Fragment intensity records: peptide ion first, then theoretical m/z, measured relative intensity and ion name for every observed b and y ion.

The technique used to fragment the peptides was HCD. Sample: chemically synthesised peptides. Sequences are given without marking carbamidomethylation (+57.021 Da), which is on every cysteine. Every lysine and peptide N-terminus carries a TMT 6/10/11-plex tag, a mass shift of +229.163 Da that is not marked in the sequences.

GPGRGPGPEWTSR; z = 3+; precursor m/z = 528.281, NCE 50
175.119 / 1.000 <y1+>
262.151 / 0.170 <y2+>
287.192 / 0.490 <b1+>
299.187 / 0.110 <b4++>
363.199 / 0.110 <y3+>
384.244 / 0.040 <b2+>
404.735 / 0.190 <b7++>
441.266 / 0.290 <b3+>
453.261 / 0.060 <b8++>
517.783 / 0.250 <b9++>
549.278 / 0.350 <y4+>
678.321 / 0.140 <y5+>
775.373 / 0.160 <y6+>
832.395 / 0.230 <y7+>
929.448 / 0.130 <y8+>
986.469 / 0.180 <y9+>

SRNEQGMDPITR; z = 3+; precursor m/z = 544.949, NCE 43
175.119 / 0.380 <y1+>
237.155 / 0.060 <b2++>
243.655 / 0.030 <y4++>
276.167 / 0.070 <y2+>
294.177 / 0.050 <b3++>
317.202 / 0.020 <b1+>
358.698 / 0.100 <b4++>
389.251 / 0.030 <y3+>
422.727 / 0.040 <b5++>
451.238 / 0.140 <b6++>
473.303 / 0.010 <b2+>
486.303 / 1.000 <y4+>
516.758 / 0.090 <b7++>
574.272 / 0.740 <b8++>
601.330 / 0.040 <y5+>
622.798 / 0.070 <b9++>
716.389 / 0.020 <b4+>
789.392 / 0.050 <y7+>
901.469 / 0.020 <b6+>
917.451 / 0.020 <y8+>
1147.536 / 0.020 <b8+>

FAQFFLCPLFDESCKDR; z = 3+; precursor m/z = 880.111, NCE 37
175.119 / 0.720 <y1+>
290.146 / 0.060 <y2+>
324.206 / 0.030 <y3++>
377.239 / 0.560 <b1+>
404.221 / 0.030 <y4++>
447.737 / 0.250 <y5++>
448.276 / 0.400 <b2+>
512.258 / 0.800 <y6++>
569.772 / 0.050 <y7++>
576.334 / 0.920 <b3+>
643.306 / 0.080 <y8++>
647.404 / 0.030 <y3+>
699.848 / 0.020 <y9++>
723.403 / 1.000 <b4+>
748.374 / 0.420 <y10++>
807.434 / 0.030 <y4+>
828.390 / 0.210 <y11++>
870.471 / 0.800 <b5+>
884.932 / 0.060 <y12++>
894.466 / 0.130 <y5+>
958.466 / 0.060 <y13++>
983.555 / 0.410 <b6+>
1023.509 / 0.180 <y6+>
1032.000 / 0.040 <y14++>
1096.029 / 0.020 <y15++>
1131.548 / 0.050 <y16++>
1138.536 / 0.180 <y7+>
1143.586 / 0.190 <b7+>
1232.608 / 0.080 <b16++>
1285.604 / 0.130 <y8+>
1353.723 / 0.020 <b9+>
1398.688 / 0.040 <y9+>
1495.741 / 0.230 <y10+>
1615.818 / 0.020 <b11+>
1655.772 / 0.040 <y11+>

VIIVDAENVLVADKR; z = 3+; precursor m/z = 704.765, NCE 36
175.119 / 0.310 <y1+>
266.692 / 1.000 <y2++>
329.239 / 0.310 <b1+>
409.258 / 0.030 <y5++>
442.323 / 0.260 <b2+>
515.335 / 0.090 <y7++>
532.377 / 0.310 <y2+>
555.407 / 0.260 <b3+>
572.356 / 0.210 <y8++>
654.475 / 0.180 <b4+>
672.396 / 0.500 <y10++>
718.441 / 0.120 <y4+>
729.909 / 0.090 <y11++>
769.502 / 0.470 <b5+>
779.444 / 0.220 <y12++>
817.509 / 0.190 <y5+>
835.986 / 0.350 <y13++>
840.539 / 0.190 <b6+>
892.528 / 0.350 <y14++>
930.593 / 0.190 <y6+>
969.582 / 0.360 <b7+>
1083.625 / 0.200 <b8+>
1143.705 / 0.070 <y8+>
1182.693 / 0.090 <b9+>
1272.747 / 0.040 <y9+>
1394.846 / 0.030 <b11+>
1458.811 / 0.080 <y11+>
1580.910 / 0.110 <b13+>

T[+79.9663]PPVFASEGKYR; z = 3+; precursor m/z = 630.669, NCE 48
175.119 / 1.000 <y1+>
338.182 / 0.090 <y2+>
376.734 / 0.150 <y4++>
411.184 / 0.270 <b1+>
441.256 / 0.170 <y5++>
484.772 / 0.060 <y6++>
508.237 / 0.070 <b2+>
593.825 / 0.110 <y8++>
643.359 / 0.080 <y9++>
691.885 / 0.200 <y10++>
704.358 / 0.030 <b4+>
740.411 / 0.100 <y11++>
752.462 / 0.210 <y4+>
881.504 / 0.050 <y5+>
968.536 / 0.120 <y6+>
1039.573 / 0.200 <y7+>
1186.642 / 0.210 <y8+>
1285.710 / 0.070 <y9+>
1382.763 / 0.180 <y10+>

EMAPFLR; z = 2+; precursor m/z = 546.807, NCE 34
175.119 / 1.000 <y1+>
359.213 / 0.250 <b1+>
490.253 / 0.167 <b2+>
532.324 / 0.167 <y4+>
561.290 / 0.750 <b3+>
603.361 / 0.083 <y5+>
734.402 / 0.167 <y6+>
805.412 / 0.417 <b5+>
918.496 / 0.167 <b6+>

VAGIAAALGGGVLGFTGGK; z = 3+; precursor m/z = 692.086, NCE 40
329.239 / 0.060 <b1+>
376.276 / 0.270 <y1+>
400.276 / 0.070 <b2+>
433.297 / 0.190 <y2+>
457.297 / 0.110 <b3+>
490.319 / 0.540 <y3+>
570.381 / 0.240 <b4+>
591.366 / 0.400 <y4+>
641.418 / 0.470 <b5+>
712.456 / 0.590 <b6+>
738.435 / 0.200 <y5+>
783.493 / 1.000 <b7+>
795.456 / 0.510 <y6+>
896.577 / 0.170 <b8+>
908.540 / 0.220 <y7+>
953.598 / 0.060 <b9+>
1010.620 / 0.070 <b10+>
1067.641 / 0.230 <b11+>
1166.709 / 0.030 <b12+>

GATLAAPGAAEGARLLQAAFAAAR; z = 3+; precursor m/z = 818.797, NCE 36
120.081 / 0.140 <imm. F>
175.119 / 0.560 <y1+>
246.156 / 0.050 <y2+>
287.192 / 0.160 <b1+>
317.193 / 0.050 <y3+>
358.229 / 0.250 <b2+>
388.230 / 0.070 <y4+>
459.276 / 0.310 <b3+>
535.299 / 0.060 <y5+>
572.361 / 0.370 <b4+>
594.354 / 0.020 <y11++>
606.336 / 0.090 <y6+>
629.873 / 0.020 <y12++>
643.398 / 0.650 <b5+>
658.383 / 0.750 <y13++>
677.373 / 0.160 <y7+>
712.396 / 0.160 <b14++>
714.435 / 1.000 <b6+>
722.905 / 0.020 <y14++>
758.423 / 0.040 <y15++>
768.938 / 0.060 <b15++>
793.942 / 0.030 <y16++>
805.432 / 0.190 <y8+>
811.488 / 0.030 <b7+>
822.452 / 0.040 <y17++>
825.480 / 0.080 <b16++>
868.509 / 0.060 <b8+>
870.979 / 0.470 <y18++>
889.510 / 0.110 <b17++>
906.497 / 0.270 <y19++>
918.516 / 0.190 <y9+>
925.028 / 0.130 <b18++>
939.546 / 0.080 <b9+>
942.016 / 0.330 <y20++>
960.547 / 0.320 <b19++>
998.558 / 0.190 <y21++>
1010.583 / 0.070 <b10+>
1031.600 / 0.200 <y10+>
1034.081 / 0.160 <b20++>
1049.082 / 0.220 <y22++>
1069.600 / 0.160 <b21++>
1084.600 / 0.100 <y23++>
1105.118 / 0.170 <b22++>
1139.626 / 0.130 <b11+>
1140.637 / 0.240 <b23++>
1196.647 / 0.010 <b12+>
1267.684 / 0.020 <b13+>

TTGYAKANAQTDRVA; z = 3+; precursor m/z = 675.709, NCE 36
331.218 / 0.256 <b1+>
345.224 / 0.860 <y3+>
432.266 / 0.093 <b2+>
460.251 / 0.047 <y4+>
489.287 / 0.093 <b3+>
540.826 / 0.326 <b6++>
561.299 / 0.116 <y5+>
576.345 / 0.302 <b7++>
633.366 / 0.372 <b8++>
651.870 / 0.070 <y10++>
652.350 / 1.000 <b4+>
668.885 / 0.349 <b9++>
687.389 / 0.116 <y11++>
689.358 / 0.070 <y6+>
723.387 / 0.070 <b5+>
732.914 / 0.326 <b10++>
760.395 / 0.093 <y7+>
768.920 / 0.070 <y12++>
783.438 / 0.070 <b11++>
797.431 / 0.163 <y13++>
840.951 / 0.837 <b12++>
847.955 / 0.279 <y14++>
874.438 / 0.140 <y8+>
945.475 / 0.116 <y9+>

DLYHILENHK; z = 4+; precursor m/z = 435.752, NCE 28
257.171 / 0.150 <y2++>
314.192 / 0.130 <y3++>
345.197 / 0.090 <b1+>
373.887 / 0.150 <y7+++>
376.276 / 0.310 <y1+>
378.714 / 0.050 <y4++>
379.705 / 0.420 <b4++>
428.242 / 0.020 <y8+++>
435.256 / 0.320 <y5++>
436.247 / 1.000 <b5++>
455.577 / 0.030 <b9+++>
458.281 / 0.210 <b2+>
465.936 / 0.020 <y9+++>
491.798 / 0.290 <y6++>
492.789 / 0.080 <b6++>
513.335 / 0.050 <y2+>
557.311 / 0.090 <b7++>
560.327 / 0.080 <y7++>
614.332 / 0.070 <b8++>
621.345 / 0.350 <b3+>
627.378 / 0.020 <y3+>
756.420 / 0.010 <y4+>
758.403 / 0.060 <b4+>
869.504 / 0.010 <y5+>
871.488 / 0.010 <b5+>

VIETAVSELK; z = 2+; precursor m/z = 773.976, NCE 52
329.239 / 1.000 <b1+>
376.276 / 0.250 <y1+>
442.323 / 0.270 <b2+>
489.360 / 0.100 <y2+>
571.365 / 0.310 <b3+>
618.402 / 0.020 <y3+>
672.413 / 0.170 <b4+>
705.434 / 0.050 <y4+>
743.450 / 0.090 <b5+>
842.518 / 0.020 <b6+>
929.551 / 0.010 <b7+>

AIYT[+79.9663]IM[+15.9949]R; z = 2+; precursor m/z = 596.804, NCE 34
175.119 / 1.000 <y1+>
301.207 / 0.600 <b1+>
322.154 / 0.190 <y2+>
414.291 / 0.580 <b2+>
435.238 / 0.440 <y3+>
577.355 / 0.400 <b3+>

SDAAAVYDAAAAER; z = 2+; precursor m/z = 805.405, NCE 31
175.119 / 0.410 <y1+>
304.162 / 0.030 <y2+>
317.202 / 0.130 <b1+>
375.199 / 0.040 <y3+>
432.229 / 0.680 <b2+>
446.236 / 0.050 <y4+>
503.266 / 0.200 <b3+>
517.273 / 0.040 <y5+>
574.303 / 0.290 <b4+>
588.310 / 1.000 <y6+>
645.341 / 0.440 <b5+>
703.337 / 0.080 <y7+>
744.409 / 0.430 <b6+>
866.400 / 0.180 <y8+>
907.472 / 0.080 <b7+>
965.469 / 0.110 <y9+>
1022.499 / 0.430 <b8+>
1036.506 / 0.150 <y10+>
1093.536 / 0.060 <b9+>
1107.543 / 0.120 <y11+>
1164.573 / 0.090 <b10+>
1178.580 / 0.220 <y12+>
1235.611 / 0.040 <b11+>
1306.648 / 0.020 <b12+>
1435.690 / 0.040 <b13+>